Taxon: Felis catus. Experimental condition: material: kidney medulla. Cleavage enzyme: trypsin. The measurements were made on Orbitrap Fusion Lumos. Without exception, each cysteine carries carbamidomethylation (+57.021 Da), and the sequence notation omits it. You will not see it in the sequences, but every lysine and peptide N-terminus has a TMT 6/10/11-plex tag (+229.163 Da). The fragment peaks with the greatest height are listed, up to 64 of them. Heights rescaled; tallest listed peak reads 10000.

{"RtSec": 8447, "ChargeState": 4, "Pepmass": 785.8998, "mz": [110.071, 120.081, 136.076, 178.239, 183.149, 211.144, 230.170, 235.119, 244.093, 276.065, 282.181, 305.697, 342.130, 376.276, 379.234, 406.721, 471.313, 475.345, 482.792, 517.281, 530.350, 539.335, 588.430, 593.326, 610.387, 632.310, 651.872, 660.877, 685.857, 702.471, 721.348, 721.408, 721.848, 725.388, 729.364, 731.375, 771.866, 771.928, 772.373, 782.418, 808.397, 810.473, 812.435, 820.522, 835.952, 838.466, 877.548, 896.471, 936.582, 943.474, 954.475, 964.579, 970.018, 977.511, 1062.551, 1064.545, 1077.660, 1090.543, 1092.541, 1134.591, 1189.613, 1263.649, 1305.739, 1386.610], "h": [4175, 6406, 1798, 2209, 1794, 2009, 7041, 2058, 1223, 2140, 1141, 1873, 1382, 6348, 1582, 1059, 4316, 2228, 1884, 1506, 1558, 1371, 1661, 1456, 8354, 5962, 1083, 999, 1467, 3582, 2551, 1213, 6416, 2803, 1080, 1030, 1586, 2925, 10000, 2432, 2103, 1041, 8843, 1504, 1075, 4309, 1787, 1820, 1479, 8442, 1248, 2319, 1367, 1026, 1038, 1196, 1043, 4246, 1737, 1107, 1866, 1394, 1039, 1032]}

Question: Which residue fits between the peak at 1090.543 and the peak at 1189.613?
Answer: The two peaks differ by 99.070; this matches valine (V), residue mass 99.068.

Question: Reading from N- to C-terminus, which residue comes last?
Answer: Lysine, symbol K.

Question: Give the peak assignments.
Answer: Imm-H (110.071), Imm-F (120.081), internal-PL-CO (183.149), internal-PL (211.144), tag ion (230.170), internal-PH (235.119), internal-NE (244.093), internal-CD (276.065), y3 2+ (305.697), internal-PED (342.130), y1 (376.276), b2 (471.313), y7 2+ (482.792), y8 2+ (539.335), y3 (610.387), y10-H2O 2+ (651.872), y10 2+ (660.877), y12 2+ (782.418), b5 (812.435), y5 (820.522), y6 (877.548), y14 2+ (896.471), b6 (943.474), y7 (964.579), a7 (1062.551), y8 (1077.660), b7 (1090.543), b8 (1189.613)

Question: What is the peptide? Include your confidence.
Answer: IQPEDMFVCDINEQDISGPLPHK (prob. 99%)

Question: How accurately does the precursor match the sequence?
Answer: From the calculated m/z, 785.9004, an error of -0.7 ppm follows.

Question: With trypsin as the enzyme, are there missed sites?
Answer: Zero missed sites.

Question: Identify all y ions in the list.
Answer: y1, y3, y5, y6, y7, y8, y10, y12 and y14.

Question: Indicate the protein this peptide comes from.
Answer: Methylthioribulose-1-phosphate dehydratase (APIP, A0ABI7YLJ1), residues 52 to 74.